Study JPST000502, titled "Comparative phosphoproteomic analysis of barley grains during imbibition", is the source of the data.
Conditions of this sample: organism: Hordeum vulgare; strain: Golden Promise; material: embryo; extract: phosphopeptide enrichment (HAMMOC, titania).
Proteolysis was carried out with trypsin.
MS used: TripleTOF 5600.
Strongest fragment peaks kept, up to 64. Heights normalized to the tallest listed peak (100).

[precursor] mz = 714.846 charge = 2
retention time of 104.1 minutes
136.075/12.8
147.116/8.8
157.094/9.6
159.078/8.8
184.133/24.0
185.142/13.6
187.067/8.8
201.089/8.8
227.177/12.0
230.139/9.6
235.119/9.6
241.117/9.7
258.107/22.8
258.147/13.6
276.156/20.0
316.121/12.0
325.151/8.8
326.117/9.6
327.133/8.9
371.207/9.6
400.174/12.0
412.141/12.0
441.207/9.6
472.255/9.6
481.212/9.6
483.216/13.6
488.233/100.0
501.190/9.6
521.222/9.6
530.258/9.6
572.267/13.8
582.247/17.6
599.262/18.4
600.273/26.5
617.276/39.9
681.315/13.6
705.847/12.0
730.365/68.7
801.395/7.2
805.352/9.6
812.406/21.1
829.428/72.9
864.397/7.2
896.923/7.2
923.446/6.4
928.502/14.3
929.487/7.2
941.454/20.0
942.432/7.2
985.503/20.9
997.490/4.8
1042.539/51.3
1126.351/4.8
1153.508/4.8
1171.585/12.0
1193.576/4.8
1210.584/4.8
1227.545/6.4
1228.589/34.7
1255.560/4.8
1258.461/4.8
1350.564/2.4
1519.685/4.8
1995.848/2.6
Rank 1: AEGEGGVVIEPDEK (confident, 99%)
Molecular formula: C60H97N15O25
Monoisotopic mass: 1427.6780 Da
Cleavages seen: 10 of 13
Measured neutral mass: 1427.677 Da
Fragment annotation:
  488.233 y4
  829.428 y7
  730.365 y6
  1042.539 y10
  617.276 y5
  1228.589 y12
  600.273 b7
  258.107 b3
  812.406 b9
  985.503 y9
  276.156 y2
  941.454 b10
  599.262 y5-H2O
  582.247 b7-H2O
  928.502 y8
  572.267 a7
  258.147 y2-H2O
  681.315 b8-H2O
  705.847 prec-H2O 2+
  1171.585 y11
  501.190 b6
  201.089 b2
  923.446 b10-H2O
  1210.584 y12-H2O